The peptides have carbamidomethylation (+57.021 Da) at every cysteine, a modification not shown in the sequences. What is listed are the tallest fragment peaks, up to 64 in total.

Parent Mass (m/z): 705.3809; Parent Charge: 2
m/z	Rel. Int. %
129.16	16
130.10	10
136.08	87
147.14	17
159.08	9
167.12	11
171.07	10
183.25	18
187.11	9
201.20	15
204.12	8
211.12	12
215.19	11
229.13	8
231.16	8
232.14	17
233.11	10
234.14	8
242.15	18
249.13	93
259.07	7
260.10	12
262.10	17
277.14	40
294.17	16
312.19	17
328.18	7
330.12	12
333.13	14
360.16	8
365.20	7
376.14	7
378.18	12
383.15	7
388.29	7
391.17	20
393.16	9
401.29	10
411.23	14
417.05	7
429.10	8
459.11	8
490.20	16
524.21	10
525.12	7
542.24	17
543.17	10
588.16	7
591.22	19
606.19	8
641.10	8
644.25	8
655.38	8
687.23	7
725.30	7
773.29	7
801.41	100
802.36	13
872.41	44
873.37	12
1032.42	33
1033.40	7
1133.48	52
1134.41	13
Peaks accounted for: 147.14 y1, 260.10 y2, 391.17 y3, 490.20 y4, 591.22 y5, 801.41 y7, 401.29 y7^2+, 872.41 y8, 1032.42 y9, 1133.48 y10, 277.14 b2, 378.18 b3, 242.15 y2-H2O, 687.23 y6-NH3, 259.07 b2-H2O, 360.16 b3-H2O, 249.13 a2, 802.36 y7 13C, 873.37 y8 13C, 1033.40 y9 13C, 1134.41 y10 13C
Likeliest peptide: YLTCAPLTVMLK
Confidence: 0.99
Precursor error: +1.0 ppm; Explained intensity: 51%; Measured neutral mass: 1408.747 Da

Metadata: The material is from Plasmodium berghei anka. The fragment scans are low resolution (about ±0.5 m/z).